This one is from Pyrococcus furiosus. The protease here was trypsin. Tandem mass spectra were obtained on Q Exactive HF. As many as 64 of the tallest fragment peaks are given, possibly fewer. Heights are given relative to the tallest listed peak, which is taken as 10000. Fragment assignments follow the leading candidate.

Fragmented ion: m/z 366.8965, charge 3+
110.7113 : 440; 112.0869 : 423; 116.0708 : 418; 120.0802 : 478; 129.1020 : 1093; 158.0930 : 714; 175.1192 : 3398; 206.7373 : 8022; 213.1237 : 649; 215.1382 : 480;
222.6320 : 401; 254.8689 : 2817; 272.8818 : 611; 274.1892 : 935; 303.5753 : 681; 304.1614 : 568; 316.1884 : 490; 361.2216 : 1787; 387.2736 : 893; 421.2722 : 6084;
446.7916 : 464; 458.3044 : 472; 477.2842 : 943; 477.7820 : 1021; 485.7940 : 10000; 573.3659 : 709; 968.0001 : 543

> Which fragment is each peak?
| m/z | ion |
|---|---|
| 175.1192 | y1 |
| 274.1892 | y2 |
| 387.2736 | y3 |
| 458.3044 | y4 |
| 421.2722 | y7^2 |
| 485.7940 | y8^2 |
| 158.0930 | y1-17 |
| 477.2842 | y8-17^2 |
| 361.2216 | prec-17^3 |
| 112.0869 | R-17 immonium |
| 477.7820 | y8-17^2+i |

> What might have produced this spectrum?
KELRNALVR
Certainty: 99%
Other contenders: none in contention

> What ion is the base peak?
The ion at m/z 485.7940 is y8^2, corresponding to the last 8 residues (ELRNALVR), charge 2+.